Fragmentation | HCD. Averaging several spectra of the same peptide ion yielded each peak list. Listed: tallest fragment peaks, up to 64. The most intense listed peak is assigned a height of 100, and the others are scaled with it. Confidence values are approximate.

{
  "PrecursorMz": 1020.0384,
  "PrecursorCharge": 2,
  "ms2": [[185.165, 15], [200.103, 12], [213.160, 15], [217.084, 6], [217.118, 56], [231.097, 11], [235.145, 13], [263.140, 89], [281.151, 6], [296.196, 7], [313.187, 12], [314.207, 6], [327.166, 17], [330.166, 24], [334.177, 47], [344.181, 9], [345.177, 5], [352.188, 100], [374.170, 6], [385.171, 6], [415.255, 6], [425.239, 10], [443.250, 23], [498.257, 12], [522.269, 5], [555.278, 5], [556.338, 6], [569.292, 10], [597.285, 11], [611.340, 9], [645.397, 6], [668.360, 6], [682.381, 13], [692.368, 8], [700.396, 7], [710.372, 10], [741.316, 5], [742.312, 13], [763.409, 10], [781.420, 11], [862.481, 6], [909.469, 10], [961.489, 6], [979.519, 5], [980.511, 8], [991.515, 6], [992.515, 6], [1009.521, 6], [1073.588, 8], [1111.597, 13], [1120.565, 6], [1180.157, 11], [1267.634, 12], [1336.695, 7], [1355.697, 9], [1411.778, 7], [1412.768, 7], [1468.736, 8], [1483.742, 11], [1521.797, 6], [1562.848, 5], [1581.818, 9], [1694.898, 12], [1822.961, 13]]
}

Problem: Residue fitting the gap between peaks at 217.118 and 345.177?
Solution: gap=128.059; residue=glutamine (Q); residue mass=128.059

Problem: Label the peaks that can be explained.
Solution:
mz,ion
185.165,a2
213.160,b2
217.118,y2
296.196,b3-H2O
314.207,b3
327.166,y3-H2O
330.166,internal-VTE
344.181,internal-TEI
345.177,y3
415.255,a4
425.239,b4-H2O
443.250,b4
556.338,b5
961.489,b8
979.519,y9
1468.736,b13
1483.742,y13
1581.818,b14
1694.898,b15
1822.961,b16

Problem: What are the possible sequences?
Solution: IVTEIFEEVAEAHLIQPT
Est. probability: 0.99